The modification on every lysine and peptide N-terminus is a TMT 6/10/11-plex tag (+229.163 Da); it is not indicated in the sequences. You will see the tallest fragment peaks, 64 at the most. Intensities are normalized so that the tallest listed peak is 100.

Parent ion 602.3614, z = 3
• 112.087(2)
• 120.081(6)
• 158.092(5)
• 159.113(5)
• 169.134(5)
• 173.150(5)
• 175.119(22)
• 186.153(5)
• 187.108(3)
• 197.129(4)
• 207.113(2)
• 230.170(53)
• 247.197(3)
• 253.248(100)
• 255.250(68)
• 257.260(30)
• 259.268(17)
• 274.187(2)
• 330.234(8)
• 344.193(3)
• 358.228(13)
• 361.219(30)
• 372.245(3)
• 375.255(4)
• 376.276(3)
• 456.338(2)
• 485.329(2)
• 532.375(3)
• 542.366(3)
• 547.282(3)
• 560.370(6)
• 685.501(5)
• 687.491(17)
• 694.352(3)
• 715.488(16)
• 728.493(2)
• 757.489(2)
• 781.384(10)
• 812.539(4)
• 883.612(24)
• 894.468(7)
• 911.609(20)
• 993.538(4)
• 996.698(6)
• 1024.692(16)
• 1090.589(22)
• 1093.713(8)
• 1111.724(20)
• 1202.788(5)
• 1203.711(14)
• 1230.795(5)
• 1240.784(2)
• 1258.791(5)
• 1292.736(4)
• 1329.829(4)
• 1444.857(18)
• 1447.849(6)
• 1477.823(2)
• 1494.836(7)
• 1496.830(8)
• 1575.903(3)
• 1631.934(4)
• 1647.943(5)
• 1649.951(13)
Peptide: QKPVISFADSVR [very high]
Mods: only the fixed ones
Share of listed intensity explained: 51%
Backbone bonds with an ion: 11 of 11
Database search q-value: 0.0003
Protein match: Protein transport protein Sec31B (KIW84_075147, A0A9D4ZXQ5)
Species: Pisum sativum
Stretches of unproven order: none
Fragment assignments:
| m/z | ion |
|---|---|
| 175.119 | y1 |
| 274.187 | y2 |
| 361.219 | y3 |
| 547.282 | y5 |
| 694.352 | y6 |
| 781.384 | y7 |
| 894.468 | y8 |
| 993.538 | y9 |
| 1090.589 | y10 |
| 1447.849 | y11 |
| 358.228 | b1 |
| 715.488 | b2 |
| 812.539 | b3 |
| 911.609 | b4 |
| 1024.692 | b5 |
| 1111.724 | b6 |
| 1258.791 | b7 |
| 1329.829 | b8 |
| 1444.857 | b9 |
| 158.092 | y1-NH3 |
| 344.193 | y3-NH3 |
| 1093.713 | b6-H2O |
| 1240.784 | b7-H2O |
| 330.234 | a1 |
| 687.491 | a2 |
| 883.612 | a4 |
| 996.698 | a5 |
| 1230.795 | a7 |
| 112.087 | imm R-NH3 |
| 120.081 | imm F |
| 230.170 | tag ion |

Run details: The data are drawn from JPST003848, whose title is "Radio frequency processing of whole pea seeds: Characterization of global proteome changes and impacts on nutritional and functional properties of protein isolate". Species of origin: Lathyrus oleraceus subsp. oleraceus. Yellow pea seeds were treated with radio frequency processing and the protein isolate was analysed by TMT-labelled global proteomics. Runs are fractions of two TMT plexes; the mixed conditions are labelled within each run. Experimental condition: material: seed protein isolate. The digest was prepared with trypsin. Which instrument? Q Exactive.